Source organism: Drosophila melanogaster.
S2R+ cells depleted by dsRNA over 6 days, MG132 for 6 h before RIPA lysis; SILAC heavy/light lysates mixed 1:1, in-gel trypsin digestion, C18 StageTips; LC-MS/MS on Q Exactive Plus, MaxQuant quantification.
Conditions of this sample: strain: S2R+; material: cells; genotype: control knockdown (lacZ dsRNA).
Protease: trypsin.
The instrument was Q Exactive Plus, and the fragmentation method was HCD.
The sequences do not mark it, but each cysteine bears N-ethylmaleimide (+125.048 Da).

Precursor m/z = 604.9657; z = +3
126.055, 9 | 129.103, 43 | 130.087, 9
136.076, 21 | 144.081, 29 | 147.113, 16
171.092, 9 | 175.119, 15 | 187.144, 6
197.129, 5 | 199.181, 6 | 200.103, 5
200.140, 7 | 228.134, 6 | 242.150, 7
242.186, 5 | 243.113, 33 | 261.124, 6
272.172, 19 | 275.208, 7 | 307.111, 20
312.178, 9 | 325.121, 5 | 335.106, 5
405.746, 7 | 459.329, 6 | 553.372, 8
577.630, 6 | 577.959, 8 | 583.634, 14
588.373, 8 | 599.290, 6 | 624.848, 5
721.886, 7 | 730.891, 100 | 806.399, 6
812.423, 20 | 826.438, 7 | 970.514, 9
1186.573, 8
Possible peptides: {"(+42.01)-M(+15.99)YPDRDEFLEALKK": 0.90}
Chemical formula: C81H125N19O26S
Monoisotopic mass: 1811.8764 Da
Precursor error: -0.6 ppm
Backbone bonds with an ion: 7 of 13
Protein's organism: Drosophila melanogaster
Identified fragments: [(730.891, "y12 2+"), (129.103, "y1-H2O"), (136.076, "Y immonium"), (812.423, "y13 2+"), (147.113, "y1"), (583.634, "parent-CH4SO 3+"), (130.087, "y1-NH3"), (588.373, "y5"), (275.208, "y2"), (721.886, "y12-H2O 2+"), (599.290, "parent-NH3 3+"), (261.124, "int. YP"), (459.329, "y4"), (325.121, "a2"), (335.106, "b2-H2O"), (624.848, "y10 2+"), (242.186, "int. LK")]